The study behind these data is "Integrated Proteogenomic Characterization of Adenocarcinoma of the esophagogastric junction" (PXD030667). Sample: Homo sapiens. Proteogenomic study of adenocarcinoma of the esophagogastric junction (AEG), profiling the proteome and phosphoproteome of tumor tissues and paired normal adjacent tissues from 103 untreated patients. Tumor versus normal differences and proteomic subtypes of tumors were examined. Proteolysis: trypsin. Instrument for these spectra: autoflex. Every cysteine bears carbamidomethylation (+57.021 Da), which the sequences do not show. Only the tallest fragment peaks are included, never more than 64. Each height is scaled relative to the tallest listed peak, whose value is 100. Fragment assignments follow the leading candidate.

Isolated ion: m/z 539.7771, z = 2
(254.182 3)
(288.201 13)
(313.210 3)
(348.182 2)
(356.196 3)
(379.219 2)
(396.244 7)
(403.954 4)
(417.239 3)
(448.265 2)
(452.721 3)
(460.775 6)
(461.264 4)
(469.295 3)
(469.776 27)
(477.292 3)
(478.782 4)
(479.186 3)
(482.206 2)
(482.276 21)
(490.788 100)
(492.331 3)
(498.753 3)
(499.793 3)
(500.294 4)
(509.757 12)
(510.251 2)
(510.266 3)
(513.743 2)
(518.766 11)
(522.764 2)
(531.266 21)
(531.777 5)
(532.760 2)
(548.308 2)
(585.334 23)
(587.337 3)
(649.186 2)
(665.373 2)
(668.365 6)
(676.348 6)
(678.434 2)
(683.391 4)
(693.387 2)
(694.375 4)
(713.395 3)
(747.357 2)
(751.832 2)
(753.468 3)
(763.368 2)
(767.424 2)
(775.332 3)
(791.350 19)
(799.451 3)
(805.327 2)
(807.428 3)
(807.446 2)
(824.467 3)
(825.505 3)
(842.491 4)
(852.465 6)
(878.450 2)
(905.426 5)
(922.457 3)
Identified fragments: 288.201 -> y2; 313.210 -> b2; 396.244 -> b3-H3PO4; 417.239 -> y3; 452.721 -> b7++; 490.788 -> precursor-H3PO4++; 531.266 -> precursor-NH3++; 585.334 -> y5; 668.365 -> y6-H3PO4; 693.387 -> b6-H3PO4; 791.350 -> b6; 824.467 -> y7-H3PO4; 905.426 -> y7-NH3; 922.457 -> y7
Top hit: RRT[Phospho]PAEIR
Confidence in the match: confident, 98%
Other candidates: none found
Mods: phosphorylation on T3
Calculated monoisotopic mass: 1077.5444 Da
Mass error: -4.4 ppm
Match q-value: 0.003
Neutral mass: 1077.540 Da